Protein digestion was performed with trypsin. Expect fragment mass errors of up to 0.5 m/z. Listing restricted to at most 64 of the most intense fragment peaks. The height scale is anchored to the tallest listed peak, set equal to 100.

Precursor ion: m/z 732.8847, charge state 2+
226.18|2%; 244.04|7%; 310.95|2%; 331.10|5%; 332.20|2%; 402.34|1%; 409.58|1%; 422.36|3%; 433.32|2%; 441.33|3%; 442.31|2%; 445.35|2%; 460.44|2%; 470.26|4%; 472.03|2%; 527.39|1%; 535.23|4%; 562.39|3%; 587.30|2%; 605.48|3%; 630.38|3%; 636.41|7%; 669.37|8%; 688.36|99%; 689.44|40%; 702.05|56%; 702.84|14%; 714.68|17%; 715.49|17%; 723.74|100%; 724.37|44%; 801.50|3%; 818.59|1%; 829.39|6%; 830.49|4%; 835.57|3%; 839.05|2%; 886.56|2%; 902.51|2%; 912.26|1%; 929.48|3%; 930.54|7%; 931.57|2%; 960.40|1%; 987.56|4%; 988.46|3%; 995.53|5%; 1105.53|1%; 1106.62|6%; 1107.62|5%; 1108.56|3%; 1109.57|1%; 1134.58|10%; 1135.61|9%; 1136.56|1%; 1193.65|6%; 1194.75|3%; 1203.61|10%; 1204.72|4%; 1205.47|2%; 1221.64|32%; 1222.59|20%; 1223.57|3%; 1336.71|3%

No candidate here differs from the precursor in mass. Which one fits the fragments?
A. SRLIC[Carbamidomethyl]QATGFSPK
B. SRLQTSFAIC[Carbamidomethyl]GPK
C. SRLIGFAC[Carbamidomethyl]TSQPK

A fits best. Matching b and y ions: 15 for A, 4 for B and 7 for C.

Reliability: 95%
Fragment assignments: 723.74 precursor-H2O 2+; 1221.64 y11; 1222.59 y11 isotope; 1134.58 b10; 1203.61 b11-H2O or y11-H2O; 1135.61 b10 isotope; 636.41 y6; 930.54 b8; 829.39 b7; 1106.62 a10; 1193.65 a11; 331.10 y3; 995.53 y9; 535.23 y5; 470.26 b4; 987.56 b9; 830.49 b7 isotope; 801.50 a7; 630.38 b5; 988.46 b9 isotope; 835.57 y8; 931.57 b8 isotope